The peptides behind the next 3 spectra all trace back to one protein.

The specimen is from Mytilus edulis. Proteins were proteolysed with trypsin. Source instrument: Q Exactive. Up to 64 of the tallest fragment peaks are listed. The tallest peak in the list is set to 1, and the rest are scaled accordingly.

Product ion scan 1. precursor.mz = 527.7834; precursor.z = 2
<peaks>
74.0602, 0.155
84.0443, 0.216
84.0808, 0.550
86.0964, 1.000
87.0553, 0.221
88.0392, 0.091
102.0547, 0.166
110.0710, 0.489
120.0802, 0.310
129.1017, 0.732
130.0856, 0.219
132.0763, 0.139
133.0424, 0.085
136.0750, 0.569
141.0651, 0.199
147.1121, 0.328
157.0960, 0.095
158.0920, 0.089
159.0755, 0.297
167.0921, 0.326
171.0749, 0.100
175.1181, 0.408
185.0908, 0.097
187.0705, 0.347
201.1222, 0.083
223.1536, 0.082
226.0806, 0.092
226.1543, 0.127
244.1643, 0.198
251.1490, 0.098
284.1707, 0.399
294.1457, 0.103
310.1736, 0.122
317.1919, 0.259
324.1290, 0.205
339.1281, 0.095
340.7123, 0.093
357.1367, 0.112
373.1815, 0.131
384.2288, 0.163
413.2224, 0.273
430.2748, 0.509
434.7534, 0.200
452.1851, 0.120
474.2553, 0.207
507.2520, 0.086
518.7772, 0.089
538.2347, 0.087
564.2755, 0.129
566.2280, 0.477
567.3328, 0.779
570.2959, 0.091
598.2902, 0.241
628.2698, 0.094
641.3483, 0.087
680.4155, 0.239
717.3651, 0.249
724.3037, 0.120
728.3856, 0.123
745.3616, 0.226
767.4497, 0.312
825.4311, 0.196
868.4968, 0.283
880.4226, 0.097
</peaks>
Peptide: GETSLHLAAR
Certainty: 99%
Identified fragments: 175.12 y1, 317.19 y3, 430.27 y4, 567.33 y5, 284.17 y5++, 680.42 y6, 340.71 y6++, 767.45 y7, 384.23 y7++, 868.50 y8, 434.75 y8++, 187.07 b2, 158.09 y1-NH3, 357.14 b4-H2O, 159.08 a2, 518.78 precursor-H2O++, 201.12 int SL, 223.15 int LH-CO, 251.15 int LH, 74.06 T immonium, 84.04 E-H2O immonium, 86.10 L/I immonium, 102.05 E immonium, 110.07 H immonium

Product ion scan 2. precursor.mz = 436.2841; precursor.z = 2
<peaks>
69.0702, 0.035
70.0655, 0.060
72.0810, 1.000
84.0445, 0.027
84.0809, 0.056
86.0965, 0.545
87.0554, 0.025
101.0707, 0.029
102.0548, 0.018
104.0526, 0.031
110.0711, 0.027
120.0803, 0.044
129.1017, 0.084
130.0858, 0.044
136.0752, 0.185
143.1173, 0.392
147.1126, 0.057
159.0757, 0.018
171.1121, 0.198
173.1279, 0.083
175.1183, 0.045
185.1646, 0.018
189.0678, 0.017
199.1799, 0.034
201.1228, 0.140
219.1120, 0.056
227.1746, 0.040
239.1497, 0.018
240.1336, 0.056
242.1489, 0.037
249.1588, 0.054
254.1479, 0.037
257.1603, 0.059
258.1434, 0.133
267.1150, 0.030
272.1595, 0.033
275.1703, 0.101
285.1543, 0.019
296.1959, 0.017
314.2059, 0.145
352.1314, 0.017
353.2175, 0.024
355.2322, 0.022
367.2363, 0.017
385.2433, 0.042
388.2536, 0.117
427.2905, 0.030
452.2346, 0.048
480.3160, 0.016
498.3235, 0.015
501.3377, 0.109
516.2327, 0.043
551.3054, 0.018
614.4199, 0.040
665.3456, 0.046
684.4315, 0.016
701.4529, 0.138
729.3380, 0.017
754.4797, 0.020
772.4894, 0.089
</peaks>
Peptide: VASLLLQK
Certainty: 99%
Identified fragments: 147.11 y1, 275.17 y2, 388.25 y3, 501.34 y4, 614.42 y5, 701.45 y6, 772.49 y7, 171.11 b2, 258.14 b3, 129.10 y1-H2O, 130.09 y1-NH3, 257.16 y2-H2O, 684.43 y6-NH3, 754.48 y7-H2O, 240.13 b3-H2O, 353.22 b4-H2O, 143.12 a2, 159.08 int AS, 173.13 int SL-CO, 199.18 int LL-CO, 201.12 int SL, 227.17 int LL, 242.15 int LQ, 254.15 int ASL-H2O, 272.16 int ASL, 296.20 int SLL-H2O, 314.21 int SLL, 355.23 int LLQ, 385.24 int ASLL, 427.29 int SLLL, 72.08 V immonium, 84.04 Q-NH3 immonium, 84.08 K-NH3 immonium, 86.10 L/I immonium, 101.07 Q immonium

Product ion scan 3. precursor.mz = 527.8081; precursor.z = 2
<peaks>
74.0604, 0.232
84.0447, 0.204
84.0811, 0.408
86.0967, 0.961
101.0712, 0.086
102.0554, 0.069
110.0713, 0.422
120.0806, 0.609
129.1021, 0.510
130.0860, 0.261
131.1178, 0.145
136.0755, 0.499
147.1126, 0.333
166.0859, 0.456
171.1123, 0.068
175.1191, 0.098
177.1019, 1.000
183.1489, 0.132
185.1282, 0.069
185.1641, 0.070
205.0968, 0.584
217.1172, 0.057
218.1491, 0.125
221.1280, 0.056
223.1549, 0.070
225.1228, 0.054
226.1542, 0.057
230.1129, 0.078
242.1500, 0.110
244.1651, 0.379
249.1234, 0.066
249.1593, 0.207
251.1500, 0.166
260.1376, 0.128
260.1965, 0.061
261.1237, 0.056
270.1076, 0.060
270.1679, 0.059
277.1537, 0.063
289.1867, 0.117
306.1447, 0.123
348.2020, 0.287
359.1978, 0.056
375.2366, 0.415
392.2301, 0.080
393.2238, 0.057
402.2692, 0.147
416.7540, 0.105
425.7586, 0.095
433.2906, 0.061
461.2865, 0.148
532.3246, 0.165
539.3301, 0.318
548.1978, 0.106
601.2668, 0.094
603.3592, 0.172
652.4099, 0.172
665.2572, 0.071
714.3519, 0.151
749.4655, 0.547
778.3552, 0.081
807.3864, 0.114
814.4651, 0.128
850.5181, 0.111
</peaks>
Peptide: GFTPLHIAAK
Certainty: 99%
Identified fragments: 147.11 y1, 218.15 y2, 289.19 y3, 402.27 y4, 539.33 y5, 270.17 y5++, 652.41 y6, 749.47 y7, 375.24 y7++, 850.52 y8, 425.76 y8++, 205.10 b2, 306.14 b3, 129.10 y1-H2O, 130.09 y1-NH3, 416.75 y8-H2O++, 177.10 a2, 185.13 int IA, 221.13 int FT-CO, 223.15 int LH-CO, 249.12 int FT, 251.15 int LH, 348.20 int PLH, 393.22 int HIAA, 461.29 int PLHI, 532.32 int PLHIA, 603.36 int PLHIAA, 74.06 T immonium, 84.08 K-NH3 immonium, 86.10 L/I immonium, 110.07 H immonium, 120.08 F immonium

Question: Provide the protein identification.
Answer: ANK (MEDL_67026, A0A8S3VL63).

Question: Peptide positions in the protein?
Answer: GETSLHLAAR (460-469), GFTPLHIAAK (559-568), VASLLLQK (574-581).

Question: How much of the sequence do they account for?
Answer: Of the 1274 residues in the protein, the peptides cover 28, or 2%.